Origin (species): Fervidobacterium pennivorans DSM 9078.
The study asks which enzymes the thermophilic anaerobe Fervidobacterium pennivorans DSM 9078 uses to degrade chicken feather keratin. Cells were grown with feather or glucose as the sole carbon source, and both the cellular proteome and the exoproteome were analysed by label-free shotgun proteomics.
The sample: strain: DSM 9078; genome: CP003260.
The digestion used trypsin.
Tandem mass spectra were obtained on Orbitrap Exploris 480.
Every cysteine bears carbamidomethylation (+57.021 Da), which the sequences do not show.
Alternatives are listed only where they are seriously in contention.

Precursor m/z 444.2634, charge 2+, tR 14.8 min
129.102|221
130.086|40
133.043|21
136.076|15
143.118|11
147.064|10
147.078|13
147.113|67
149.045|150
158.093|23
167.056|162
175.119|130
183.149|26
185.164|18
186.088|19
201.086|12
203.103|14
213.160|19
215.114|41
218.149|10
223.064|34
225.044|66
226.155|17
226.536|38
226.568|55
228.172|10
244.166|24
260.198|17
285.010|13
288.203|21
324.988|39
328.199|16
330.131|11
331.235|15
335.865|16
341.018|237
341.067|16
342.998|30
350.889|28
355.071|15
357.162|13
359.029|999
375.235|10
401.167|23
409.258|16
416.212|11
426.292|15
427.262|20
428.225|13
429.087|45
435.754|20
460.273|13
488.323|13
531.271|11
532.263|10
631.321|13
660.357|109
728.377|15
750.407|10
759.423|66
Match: KVAEEALK
Confidence: 0.90
Modifications: none; Elemental formula: C39H70N10O13; Calculated monoisotopic mass: 886.5124 Da; Error: -0.2 ppm; Intensity explained: 18%; Bond coverage: 6 of 7; Source protein: ATP-dependent protease subunit HslV (hslV, H9UC29); Measured neutral mass: 886.512 Da; Order not fixed by the main ion series: A3-E4
Interpreted peaks: 129.10 -> y1-H2O, 130.09 -> y1-NH3, 147.11 -> y1, 228.17 -> b2, 260.20 -> y2, 331.24 -> y3, 435.75 -> parent-NH3++, 460.27 -> y4, 660.36 -> y6, 759.42 -> y7